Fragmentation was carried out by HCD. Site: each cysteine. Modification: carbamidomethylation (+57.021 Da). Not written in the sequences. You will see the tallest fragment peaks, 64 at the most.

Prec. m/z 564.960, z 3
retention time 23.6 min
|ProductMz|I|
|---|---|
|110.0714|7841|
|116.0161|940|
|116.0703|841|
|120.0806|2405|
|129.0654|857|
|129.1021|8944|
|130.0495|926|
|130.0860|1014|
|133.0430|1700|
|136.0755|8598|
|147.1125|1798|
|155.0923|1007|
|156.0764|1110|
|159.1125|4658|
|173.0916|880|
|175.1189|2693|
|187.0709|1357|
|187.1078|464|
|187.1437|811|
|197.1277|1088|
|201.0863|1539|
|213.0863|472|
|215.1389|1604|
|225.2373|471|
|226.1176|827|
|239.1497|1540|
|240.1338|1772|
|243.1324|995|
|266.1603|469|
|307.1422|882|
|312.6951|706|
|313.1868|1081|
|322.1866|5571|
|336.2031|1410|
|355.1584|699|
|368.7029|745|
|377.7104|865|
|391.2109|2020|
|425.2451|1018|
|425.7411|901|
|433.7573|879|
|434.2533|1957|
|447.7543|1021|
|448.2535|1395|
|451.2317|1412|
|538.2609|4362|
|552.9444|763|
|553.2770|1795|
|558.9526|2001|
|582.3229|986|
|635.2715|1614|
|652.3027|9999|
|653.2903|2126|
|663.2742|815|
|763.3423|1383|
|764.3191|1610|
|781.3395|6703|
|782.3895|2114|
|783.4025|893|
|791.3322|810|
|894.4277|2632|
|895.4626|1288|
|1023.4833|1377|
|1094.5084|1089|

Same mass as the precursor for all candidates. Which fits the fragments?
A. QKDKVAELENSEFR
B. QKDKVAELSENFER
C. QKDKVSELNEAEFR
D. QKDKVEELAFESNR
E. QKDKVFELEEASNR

A - QKDKVAELENSEFR. Tally of matched b and y ions: 10 for A, 7 for B, 5 for C, 3 for D and 2 for E.

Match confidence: 0.90
Marked peaks: [(120.0806, "b2-H2O(2+)"), (173.0916, "internal AE-CO"), (175.1189, "y1"), (201.0863, "internal AE"), (215.1389, "internal EL-CO"), (226.1176, "y3(2+)"), (239.1497, "b2-H2O"), (240.1338, "b2-NH3"), (243.1324, "internal EL"), (322.1866, "y2"), (355.1584, "b3-NH3"), (391.2109, "b7-H2O(2+)"), (447.7543, "b8-H2O(2+)"), (451.2317, "y3"), (538.2609, "y4"), (558.9526, "p-H2O(3+)"), (582.3229, "b5-NH3"), (635.2715, "y5-NH3"), (652.3027, "y5"), (763.3423, "y6-H2O"), (764.3191, "y6-NH3"), (781.3395, "y6"), (894.4277, "y7"), (1023.4833, "y8"), (1094.5084, "y9")]